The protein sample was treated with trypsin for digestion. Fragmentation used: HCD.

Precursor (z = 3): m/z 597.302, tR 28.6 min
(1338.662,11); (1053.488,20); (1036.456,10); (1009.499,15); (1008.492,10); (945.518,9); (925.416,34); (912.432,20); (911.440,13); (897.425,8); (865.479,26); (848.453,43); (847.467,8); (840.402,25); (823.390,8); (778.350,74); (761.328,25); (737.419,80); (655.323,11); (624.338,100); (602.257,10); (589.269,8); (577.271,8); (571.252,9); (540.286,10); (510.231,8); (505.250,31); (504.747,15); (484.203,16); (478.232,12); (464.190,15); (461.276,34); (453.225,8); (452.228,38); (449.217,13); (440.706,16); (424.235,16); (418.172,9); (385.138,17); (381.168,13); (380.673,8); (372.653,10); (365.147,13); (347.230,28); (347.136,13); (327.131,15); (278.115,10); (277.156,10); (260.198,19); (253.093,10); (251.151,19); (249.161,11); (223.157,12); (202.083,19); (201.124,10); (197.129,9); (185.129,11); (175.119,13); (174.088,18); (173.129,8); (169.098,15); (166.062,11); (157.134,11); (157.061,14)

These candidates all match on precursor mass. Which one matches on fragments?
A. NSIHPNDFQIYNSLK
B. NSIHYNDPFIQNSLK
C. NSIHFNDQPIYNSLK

NSIHPNDFQIYNSLK, choice A. Looking at matched b and y ions, we get 12 for A, 6 for B and 9 for C.

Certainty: very high, 99%
Peak labels: 624.338 y5; 737.419 y6; 778.350 b7; 848.453 y7-NH3; 452.228 b4; 925.416 b8; 461.276 y4; 347.230 y3; 865.479 y7; 761.328 b7-NH3; 1053.488 b9; 260.198 y2; 202.083 b2; 251.151 internal IH; 174.088 a2; 424.235 y7-H2O²⁺; 464.190 internal HPND; 327.131 internal PND; 347.136 internal YNS-H2O; 365.147 internal YNS; 381.168 b7-NH3²⁺; 223.157 internal IH-CO; 478.232 internal IYNS; 1338.662 y11; 249.161 internal IY-CO; 602.257 internal PNDFQ; 278.115 internal YN; 1036.456 b9-NH3; 277.156 internal IY; 201.124 internal SI; 380.673 b7-H2O²⁺; 847.467 y7-H2O; 897.425 a8; 173.129 internal SI-CO